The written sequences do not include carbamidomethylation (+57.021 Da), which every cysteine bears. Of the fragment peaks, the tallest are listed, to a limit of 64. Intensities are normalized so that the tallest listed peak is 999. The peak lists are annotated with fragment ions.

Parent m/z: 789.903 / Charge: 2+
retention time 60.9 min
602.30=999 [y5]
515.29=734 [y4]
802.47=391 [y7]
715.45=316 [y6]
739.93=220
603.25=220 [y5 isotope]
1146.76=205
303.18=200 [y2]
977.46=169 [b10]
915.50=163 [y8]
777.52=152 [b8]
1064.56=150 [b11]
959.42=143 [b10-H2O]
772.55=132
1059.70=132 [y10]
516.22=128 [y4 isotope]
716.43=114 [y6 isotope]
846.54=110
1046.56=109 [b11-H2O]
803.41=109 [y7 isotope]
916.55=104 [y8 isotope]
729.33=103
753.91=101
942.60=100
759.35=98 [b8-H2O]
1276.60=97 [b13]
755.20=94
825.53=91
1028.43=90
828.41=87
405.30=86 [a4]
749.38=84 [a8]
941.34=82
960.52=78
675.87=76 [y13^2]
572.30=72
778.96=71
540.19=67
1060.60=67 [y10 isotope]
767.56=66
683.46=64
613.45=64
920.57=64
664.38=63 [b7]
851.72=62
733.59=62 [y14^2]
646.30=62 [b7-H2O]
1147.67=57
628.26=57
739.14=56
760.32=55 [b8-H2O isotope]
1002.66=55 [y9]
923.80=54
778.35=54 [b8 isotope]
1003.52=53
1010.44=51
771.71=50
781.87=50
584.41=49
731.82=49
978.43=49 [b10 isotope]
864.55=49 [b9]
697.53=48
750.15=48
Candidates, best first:
1. IDGFSGSLSLSPDQR | 0.99
Modifications: none | Elemental formula: C67H107N19O25 | Calculated mass: 1577.7686 Da | Explained intensity: 67% | Bonds covered: 10 of 14 | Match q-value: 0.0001

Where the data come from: Enzyme used for proteolysis: trypsin. The mass spectrometer used was Orbitrap Fusion, with CID as the fragmentation method. Expect fragment mass errors of up to 0.5 m/z.